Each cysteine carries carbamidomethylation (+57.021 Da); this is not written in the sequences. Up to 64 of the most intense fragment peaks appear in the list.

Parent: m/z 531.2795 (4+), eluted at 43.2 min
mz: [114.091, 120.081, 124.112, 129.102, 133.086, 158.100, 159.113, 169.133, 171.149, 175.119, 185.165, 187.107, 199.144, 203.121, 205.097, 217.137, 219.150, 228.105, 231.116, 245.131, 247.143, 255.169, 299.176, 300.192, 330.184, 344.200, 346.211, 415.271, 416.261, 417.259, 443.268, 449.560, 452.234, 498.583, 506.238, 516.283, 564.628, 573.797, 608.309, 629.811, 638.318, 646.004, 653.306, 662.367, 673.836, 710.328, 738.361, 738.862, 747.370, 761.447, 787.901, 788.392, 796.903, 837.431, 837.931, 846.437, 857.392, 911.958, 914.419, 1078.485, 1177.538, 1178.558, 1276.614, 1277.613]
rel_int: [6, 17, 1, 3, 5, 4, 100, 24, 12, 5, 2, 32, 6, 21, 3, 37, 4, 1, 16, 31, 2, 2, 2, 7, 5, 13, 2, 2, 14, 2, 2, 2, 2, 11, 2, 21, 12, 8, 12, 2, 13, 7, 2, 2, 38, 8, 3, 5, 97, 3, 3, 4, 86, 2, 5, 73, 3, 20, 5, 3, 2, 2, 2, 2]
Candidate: SVIMVVFAEDKSREDQLR, secure
Molecular formula: C91H152N26O30S | Theoretical neutral mass: 2121.0888 Da | Precursor error: +0.0 ppm | Matched intensity: 89% | Protein's organism: Homo sapiens | Order not shown by the fragments: S1-V2, S12-D15, Q16-L17
Ions assigned: 120.08 (imm(F)), 159.11 (a2), 171.15 (internal VV-CO), 175.12 (y1), 187.11 (b2), 199.14 (internal VV), 203.12 (internal MV-CO), 217.14 (internal IM-CO), 219.15 (internal VF-CO), 231.12 (internal MV), 245.13 (internal IM), 247.14 (internal VF), 300.19 (b3), 330.18 (internal MVV), 344.20 (internal VIM), 346.21 (internal VVF), 416.26 (y3), 443.27 (internal VIMV), 449.56 (y11^3), 452.23 (y7^2), 498.58 (y12^3), 516.28 (y8^2), 564.63 (y14^3), 573.80 (y9^2), 608.31 (y15^3), 629.81 (y10-NH3^2), 638.32 (y10^2), 646.00 (y16^3), 673.84 (y11^2), 738.36 (y12-H2O^2), 738.86 (y12-NH3^2), 747.37 (y12^2), 787.90 (b14-NH3^2), 788.39 (y13-NH3^2), 796.90 (y13^2), 837.43 (y14-H2O^2), 837.93 (y14-NH3^2), 846.44 (y14^2), 911.96 (y15^2)

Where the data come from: Sampled organism(s): Homo sapiens. Digested with trypsin. Fragmented using HCD.